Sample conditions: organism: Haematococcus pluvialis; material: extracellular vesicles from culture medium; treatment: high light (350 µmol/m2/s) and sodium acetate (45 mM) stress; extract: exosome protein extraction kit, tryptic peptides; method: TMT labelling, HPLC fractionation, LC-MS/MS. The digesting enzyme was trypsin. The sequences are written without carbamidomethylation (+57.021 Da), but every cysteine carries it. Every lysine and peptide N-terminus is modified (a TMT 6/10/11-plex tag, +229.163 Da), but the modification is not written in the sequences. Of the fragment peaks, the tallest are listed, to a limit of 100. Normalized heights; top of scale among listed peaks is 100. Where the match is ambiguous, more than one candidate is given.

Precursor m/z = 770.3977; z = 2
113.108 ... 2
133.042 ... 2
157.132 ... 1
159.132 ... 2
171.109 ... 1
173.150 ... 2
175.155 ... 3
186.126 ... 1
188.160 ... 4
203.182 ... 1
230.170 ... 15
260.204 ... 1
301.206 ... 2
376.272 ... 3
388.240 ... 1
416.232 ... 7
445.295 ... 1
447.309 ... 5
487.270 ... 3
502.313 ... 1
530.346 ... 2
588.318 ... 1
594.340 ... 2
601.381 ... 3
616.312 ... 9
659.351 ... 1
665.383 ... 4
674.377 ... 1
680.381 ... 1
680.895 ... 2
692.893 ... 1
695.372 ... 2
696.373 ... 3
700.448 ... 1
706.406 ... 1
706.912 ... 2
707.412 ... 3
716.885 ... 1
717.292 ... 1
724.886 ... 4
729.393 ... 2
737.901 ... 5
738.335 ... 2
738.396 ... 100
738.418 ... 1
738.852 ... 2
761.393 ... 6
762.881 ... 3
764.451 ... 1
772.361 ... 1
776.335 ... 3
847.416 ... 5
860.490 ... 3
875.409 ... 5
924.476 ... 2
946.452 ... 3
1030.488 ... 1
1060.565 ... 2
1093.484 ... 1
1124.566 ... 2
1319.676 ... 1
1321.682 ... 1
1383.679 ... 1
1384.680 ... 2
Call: ADAECVAM(ox)AK - 0.99
Mods: oxidation on M8; Molecular formula: C58[13C]8H112N14[15N]2O21S2; Mass error: -1.9 ppm; Bond coverage: 9 of 9; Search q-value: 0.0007; Precursor neutral mass: 1538.781 Da; Residues the ladder does not order: none
Matched peaks: 376.272 y1, 447.309 y2, 594.340 y3, 665.383 y4, 764.451 y5, 924.476 y6, 1124.566 y8, 301.206 b1, 416.232 b2, 487.270 b3, 616.312 b4, 776.335 b5, 875.409 b6, 946.452 b7, 1093.484 b8, 530.346 y3-CH4SO, 601.381 y4-CH4SO, 700.448 y5-CH4SO, 1060.565 y8-CH4SO, 388.240 a2, 588.318 a4, 847.416 a6, 738.396 precursor-CH4SO++, 761.393 precursor-H2O++, 133.042 imm C(cam), 230.170 intact tag